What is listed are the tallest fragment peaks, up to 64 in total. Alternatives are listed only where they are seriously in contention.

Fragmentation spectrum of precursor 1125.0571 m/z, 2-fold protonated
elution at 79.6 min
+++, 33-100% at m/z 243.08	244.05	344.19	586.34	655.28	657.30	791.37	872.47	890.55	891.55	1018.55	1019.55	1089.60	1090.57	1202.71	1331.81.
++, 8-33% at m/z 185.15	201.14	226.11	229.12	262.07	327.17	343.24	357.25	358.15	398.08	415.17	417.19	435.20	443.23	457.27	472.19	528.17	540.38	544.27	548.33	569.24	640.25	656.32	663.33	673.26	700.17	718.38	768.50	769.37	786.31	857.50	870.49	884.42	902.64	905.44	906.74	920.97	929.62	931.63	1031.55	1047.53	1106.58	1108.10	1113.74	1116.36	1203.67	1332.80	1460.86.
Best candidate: LASYLDKVQALEEANNDLEN
Probability: 90%
Next best: -
PTMs: none
Chemical formula: C96H153N25O37
Calculated mass: 2248.0859 Da
Precursor error: +6.1 ppm
Share of listed intensity explained: 50%
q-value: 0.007
Source protein: Keratin, type I cytoskeletal 9 (KRT9, P35527)
Protein positions: 164-183
Protein's organism: Homo sapiens
Observed mass: 2248.100 Da
Peak annotations: 185.15: b2, 244.05: a3 or y2-H2O, 262.07: y2, 357.25: y3-H2O, 358.15: y3-NH3, 417.19: b4-H2O, 435.20: b4, 472.19: y4-H2O, 548.33: b5, 663.33: b6, 718.38: y6, 791.37: b7, 872.47: b8-H2O, 890.55: b8, 891.55: b8 13C, 1018.55: b9, 1019.55: b9 13C, 1047.53: y9, 1089.60: b10, 1090.57: b10 13C, 1116.36: precursor-H2O 2+, 1202.71: b11, 1203.67: b11 13C, 1331.81: b12, 1332.80: b12 13C, 1460.86: b13

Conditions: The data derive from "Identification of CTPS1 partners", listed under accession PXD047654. This one is from Homo sapiens. Recorded for this sample: strain: HEK293T; material: cells; extract: GFP-Trap immunoprecipitate, on-bead tryptic digest. The sample was digested using trypsin. Data were collected with HCD fragmentation on Orbitrap Fusion. Fragments were measured at unit resolution, so match them within 0.5 m/z.